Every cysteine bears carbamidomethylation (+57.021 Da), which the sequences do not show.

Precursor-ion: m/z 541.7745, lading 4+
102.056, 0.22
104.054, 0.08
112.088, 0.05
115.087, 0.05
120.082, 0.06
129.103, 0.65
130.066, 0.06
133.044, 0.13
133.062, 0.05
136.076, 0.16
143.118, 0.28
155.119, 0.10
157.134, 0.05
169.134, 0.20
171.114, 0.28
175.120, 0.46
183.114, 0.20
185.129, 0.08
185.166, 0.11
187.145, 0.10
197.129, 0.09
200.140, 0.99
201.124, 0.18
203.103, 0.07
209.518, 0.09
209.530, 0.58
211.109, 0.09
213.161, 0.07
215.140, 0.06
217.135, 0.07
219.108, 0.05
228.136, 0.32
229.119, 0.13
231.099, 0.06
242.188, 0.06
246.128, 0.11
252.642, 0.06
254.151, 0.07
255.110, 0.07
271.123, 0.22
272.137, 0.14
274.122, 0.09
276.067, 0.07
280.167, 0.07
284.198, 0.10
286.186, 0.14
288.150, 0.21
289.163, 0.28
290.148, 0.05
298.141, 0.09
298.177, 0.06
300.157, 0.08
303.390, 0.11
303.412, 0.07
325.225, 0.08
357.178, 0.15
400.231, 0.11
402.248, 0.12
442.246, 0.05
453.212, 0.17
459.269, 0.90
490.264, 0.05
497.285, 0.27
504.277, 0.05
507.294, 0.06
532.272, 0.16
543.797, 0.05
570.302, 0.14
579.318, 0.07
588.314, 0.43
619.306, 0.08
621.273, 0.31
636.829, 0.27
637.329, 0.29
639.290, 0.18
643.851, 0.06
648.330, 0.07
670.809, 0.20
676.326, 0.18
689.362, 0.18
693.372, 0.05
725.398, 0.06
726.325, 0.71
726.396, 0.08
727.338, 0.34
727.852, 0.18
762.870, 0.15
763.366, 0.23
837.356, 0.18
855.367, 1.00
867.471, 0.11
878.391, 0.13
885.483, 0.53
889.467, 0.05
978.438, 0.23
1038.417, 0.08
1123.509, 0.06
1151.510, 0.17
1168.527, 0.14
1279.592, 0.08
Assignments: 102.056 -> E immonium, 104.054 -> M immonium, 112.088 -> R-17 immonium, 120.082 -> F immonium, 133.044 -> C(cam) immonium, 175.120 -> y1, 271.123 -> b2-17, 272.137 -> y2-17, 280.167 -> int(PVT-18), 288.150 -> b2, 289.163 -> y2, 298.177 -> int(PVT), 300.157 -> int(EGI), 325.225 -> int(KPV), 402.248 -> y3, 442.246 -> y4-17, 459.269 -> y4, 504.277 -> a4, 507.294 -> y9^2+, 532.272 -> b4, 570.302 -> y5-18, 588.314 -> y5, 619.306 -> b5, 643.851 -> y11^2+, 648.330 -> a6, 676.326 -> b6, 689.362 -> y6, 763.366 -> b7, 867.471 -> y8-18, 878.391 -> b8, 885.483 -> y8, 1038.417 -> b9, 1123.509 -> a10, 1151.510 -> b10, 1279.592 -> b11
Best hit: MRPFSGSDCLKPVTEGINR [high, 99%]
Modifications: only the fixed ones
Monoisotopic mass: 2163.0565 Da
Explained intensity: 34%
Bonds covered: 15 of 18
From protein: Sphingosine-1-phosphate lyase (Sply, Q9V7Y2)
Location: 1-19
Protein's organism: Drosophila melanogaster
Residues whose order the peaks leave open: M1-R2, P3-F4, P12-V13

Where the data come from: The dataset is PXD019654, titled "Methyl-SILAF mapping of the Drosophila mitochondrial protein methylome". Sample source (organism): Drosophila melanogaster. Proteins were digested with trypsin. The method of fragmentation was HCD.